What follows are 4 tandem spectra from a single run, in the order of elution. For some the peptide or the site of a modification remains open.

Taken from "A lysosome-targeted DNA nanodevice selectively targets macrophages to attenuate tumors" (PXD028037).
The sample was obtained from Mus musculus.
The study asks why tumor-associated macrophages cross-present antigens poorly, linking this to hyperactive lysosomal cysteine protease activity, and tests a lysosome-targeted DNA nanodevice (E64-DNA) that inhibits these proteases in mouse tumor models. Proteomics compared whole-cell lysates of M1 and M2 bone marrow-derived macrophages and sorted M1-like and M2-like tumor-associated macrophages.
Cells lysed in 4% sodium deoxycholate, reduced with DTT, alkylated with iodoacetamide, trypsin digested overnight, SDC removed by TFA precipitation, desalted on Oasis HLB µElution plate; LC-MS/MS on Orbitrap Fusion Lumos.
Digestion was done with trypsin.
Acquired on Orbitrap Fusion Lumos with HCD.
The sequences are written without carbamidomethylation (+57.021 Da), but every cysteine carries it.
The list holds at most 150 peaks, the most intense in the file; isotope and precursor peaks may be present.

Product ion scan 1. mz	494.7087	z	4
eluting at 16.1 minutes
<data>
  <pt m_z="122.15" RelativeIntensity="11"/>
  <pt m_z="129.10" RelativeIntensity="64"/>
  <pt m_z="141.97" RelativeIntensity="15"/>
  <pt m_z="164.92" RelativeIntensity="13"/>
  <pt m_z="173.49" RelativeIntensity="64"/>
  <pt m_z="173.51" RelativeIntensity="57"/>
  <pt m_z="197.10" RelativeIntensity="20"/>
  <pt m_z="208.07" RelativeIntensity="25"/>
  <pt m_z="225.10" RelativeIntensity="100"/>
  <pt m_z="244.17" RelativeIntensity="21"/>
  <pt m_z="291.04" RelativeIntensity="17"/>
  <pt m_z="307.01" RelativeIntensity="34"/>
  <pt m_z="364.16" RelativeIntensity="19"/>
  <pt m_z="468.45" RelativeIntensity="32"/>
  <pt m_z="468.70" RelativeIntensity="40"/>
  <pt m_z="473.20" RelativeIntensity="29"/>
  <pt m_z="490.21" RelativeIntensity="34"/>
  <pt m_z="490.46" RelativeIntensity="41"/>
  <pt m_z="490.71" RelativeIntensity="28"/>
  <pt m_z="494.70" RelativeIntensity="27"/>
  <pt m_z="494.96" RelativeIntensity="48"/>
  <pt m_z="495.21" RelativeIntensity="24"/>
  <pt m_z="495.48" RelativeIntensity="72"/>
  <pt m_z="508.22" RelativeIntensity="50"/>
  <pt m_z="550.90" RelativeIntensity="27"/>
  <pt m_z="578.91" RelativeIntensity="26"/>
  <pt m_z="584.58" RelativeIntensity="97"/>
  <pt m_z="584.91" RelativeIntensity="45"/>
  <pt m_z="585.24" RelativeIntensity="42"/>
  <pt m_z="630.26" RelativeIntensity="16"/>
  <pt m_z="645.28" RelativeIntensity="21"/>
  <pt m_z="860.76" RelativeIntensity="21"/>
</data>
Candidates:
  SHTGDRPYQCEHSGCGK (0.90)
Annotation:
ion	m/z
y_1-H2O	129.10
a_2	197.10
b_2	225.10
y_3	364.16
b_12(3+)	490.21
parent-NH3(4+)	490.46
parent-NH3(4+) M+1	490.71
parent(4+)	494.70
parent(4+) M+1	494.96
parent(4+) M+2	495.21
y_5	508.22
y_14(3+)	550.90
y_15(3+)	584.58
y_15(3+) M+1	584.91
y_15(3+) M+2	585.24
y_16(3+)	630.26
y_6	645.28

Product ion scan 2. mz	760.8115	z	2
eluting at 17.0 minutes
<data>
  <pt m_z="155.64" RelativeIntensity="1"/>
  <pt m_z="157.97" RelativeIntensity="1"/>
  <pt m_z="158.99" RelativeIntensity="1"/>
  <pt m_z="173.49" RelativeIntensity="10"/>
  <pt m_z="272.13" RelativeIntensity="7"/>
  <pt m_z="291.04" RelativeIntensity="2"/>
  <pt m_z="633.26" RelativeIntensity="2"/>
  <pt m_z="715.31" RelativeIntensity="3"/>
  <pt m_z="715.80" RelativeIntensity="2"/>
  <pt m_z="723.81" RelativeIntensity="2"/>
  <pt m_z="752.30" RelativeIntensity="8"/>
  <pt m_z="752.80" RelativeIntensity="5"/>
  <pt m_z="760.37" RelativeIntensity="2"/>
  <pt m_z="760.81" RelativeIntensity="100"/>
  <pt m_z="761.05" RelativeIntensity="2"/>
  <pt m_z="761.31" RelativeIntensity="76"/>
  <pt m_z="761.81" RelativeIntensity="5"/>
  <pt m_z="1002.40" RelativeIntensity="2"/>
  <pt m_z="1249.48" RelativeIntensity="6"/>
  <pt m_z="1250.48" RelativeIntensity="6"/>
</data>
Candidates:
  RDPNQACCPSCR (0.60)
Annotation:
ion	m/z
b_2	272.13
parent-NH3(2+)	752.30
parent-NH3(2+) M+1	752.80
parent(2+)	760.81
parent(2+) M+1	761.31
parent(2+) M+2	761.81
b_8	1002.40
y_10	1249.48
y_10 M+1	1250.48

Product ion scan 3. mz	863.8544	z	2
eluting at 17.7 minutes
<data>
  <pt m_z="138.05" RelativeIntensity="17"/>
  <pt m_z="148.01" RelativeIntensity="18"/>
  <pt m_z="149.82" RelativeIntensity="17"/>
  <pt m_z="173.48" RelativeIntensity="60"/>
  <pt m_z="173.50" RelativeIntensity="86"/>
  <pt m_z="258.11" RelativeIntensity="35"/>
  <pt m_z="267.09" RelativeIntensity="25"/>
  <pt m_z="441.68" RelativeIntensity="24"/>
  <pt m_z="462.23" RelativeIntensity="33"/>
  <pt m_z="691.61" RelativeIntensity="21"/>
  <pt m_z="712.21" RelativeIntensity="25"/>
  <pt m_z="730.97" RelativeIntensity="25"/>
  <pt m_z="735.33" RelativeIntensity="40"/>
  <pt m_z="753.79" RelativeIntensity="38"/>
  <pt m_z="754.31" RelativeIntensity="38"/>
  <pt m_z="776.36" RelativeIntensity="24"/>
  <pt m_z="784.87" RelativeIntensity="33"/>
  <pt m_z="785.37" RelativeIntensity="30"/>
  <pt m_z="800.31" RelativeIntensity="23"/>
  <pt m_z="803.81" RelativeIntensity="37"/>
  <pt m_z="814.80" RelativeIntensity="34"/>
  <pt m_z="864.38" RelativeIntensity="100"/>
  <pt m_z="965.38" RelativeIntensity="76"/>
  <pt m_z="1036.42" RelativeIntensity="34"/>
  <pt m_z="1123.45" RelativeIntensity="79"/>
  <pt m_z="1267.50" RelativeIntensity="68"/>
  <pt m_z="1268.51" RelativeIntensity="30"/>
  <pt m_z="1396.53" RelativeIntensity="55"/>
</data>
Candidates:
  TTQEGSSADDTGDTEGR (0.90)
Protein's organism: Mus musculus
Annotation:
ion	m/z
int(QE)	258.11
y_4	462.23
y_7	735.33
y_15-NH3(2+)	754.31
y_9	965.38
y_10	1036.42
y_11	1123.45
y_13	1267.50
y_13 M+1	1268.51

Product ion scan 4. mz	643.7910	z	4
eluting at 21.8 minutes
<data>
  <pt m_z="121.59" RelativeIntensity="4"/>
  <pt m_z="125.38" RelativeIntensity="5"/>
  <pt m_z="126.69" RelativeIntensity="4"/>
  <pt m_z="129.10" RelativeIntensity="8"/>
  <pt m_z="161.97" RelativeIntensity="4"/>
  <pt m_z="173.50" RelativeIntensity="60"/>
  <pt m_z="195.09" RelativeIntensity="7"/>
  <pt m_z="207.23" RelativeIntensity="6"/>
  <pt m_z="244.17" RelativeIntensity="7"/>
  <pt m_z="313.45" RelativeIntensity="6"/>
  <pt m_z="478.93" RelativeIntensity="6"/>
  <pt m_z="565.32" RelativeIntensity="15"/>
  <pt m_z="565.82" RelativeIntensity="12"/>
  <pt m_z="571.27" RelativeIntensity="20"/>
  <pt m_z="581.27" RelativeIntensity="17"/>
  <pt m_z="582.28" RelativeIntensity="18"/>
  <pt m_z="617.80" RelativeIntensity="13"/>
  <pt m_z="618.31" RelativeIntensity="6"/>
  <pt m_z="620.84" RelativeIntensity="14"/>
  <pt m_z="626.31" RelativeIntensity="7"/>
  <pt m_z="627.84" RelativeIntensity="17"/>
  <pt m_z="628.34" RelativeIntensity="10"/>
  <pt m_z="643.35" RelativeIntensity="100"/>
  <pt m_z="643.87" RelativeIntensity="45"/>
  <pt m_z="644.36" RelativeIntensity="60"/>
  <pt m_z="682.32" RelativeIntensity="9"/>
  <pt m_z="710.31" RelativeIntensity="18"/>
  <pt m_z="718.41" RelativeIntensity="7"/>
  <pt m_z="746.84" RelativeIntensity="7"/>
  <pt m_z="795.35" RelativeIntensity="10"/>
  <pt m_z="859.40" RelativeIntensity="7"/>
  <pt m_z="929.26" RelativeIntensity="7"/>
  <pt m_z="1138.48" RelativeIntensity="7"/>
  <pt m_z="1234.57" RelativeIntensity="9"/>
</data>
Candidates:
  GHEGSLEQQNEEAGDSGEGTSTKPK (0.90)
Protein's organism: Mus musculus
Annotation:
ion	m/z
y_1-H2O	129.10
b_2	195.09
y_2	244.17
b_6	581.27
y_12(2+)	582.28
y_13(2+)	617.80
y_14(2+)	682.32
b_7	710.31
y_7	718.41
y_15(2+)	746.84
y_16-NH3(2+)	795.35